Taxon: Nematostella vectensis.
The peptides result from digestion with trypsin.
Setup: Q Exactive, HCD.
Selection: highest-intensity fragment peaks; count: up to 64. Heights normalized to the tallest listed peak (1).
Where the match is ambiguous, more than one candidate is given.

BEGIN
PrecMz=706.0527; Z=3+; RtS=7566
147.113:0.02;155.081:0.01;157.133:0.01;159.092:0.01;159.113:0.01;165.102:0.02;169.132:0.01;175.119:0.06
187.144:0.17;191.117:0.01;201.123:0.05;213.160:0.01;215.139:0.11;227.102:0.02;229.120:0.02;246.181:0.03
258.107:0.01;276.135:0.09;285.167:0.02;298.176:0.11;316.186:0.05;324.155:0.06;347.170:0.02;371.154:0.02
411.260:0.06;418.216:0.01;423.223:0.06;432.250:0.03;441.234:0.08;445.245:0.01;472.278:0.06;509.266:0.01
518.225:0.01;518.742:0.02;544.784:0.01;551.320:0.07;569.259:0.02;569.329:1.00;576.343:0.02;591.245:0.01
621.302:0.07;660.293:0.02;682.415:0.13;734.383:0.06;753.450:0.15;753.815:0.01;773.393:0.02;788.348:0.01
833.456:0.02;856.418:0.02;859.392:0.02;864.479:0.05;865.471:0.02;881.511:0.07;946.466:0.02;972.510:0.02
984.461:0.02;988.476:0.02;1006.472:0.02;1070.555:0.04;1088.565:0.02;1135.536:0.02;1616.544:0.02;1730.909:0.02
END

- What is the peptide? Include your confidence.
  TLTLFGPTDAAFQAIPPEVK
Estimated confidence: 99%
Other candidates: -

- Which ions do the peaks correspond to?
  y1 147.113; int. GP 155.081; a2 187.144; int. EV-CO 201.123; b2 215.139; int. PE 227.102; int. EV 229.120; y2 246.181; int. DAA 258.107; int. FQ 276.135; y5^2 285.167; b3-H2O 298.176; b3 316.186; int. PPE 324.155; int. AFQ 347.170; int. GPTD 371.154; b4-H2O 411.260; int. PPEV 423.223; y8-H2O^2 432.250; y4 472.278; y5-H2O 551.320; y5 569.329; b5 576.343; y6 682.415; y7 753.450; y8-NH3 864.479; y8 881.511; b11-H2O 1070.555; b11 1088.565

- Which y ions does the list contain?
  y1, y2, y4, y5, y6, y7 and y8.

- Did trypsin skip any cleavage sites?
  No.

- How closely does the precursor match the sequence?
  +5.2 ppm, based on a calculated m/z of 706.0490.

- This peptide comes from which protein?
  FAS1 domain-containing protein (NEMVEDRAFT_v1g957, A7SGF8), residues 49 to 68.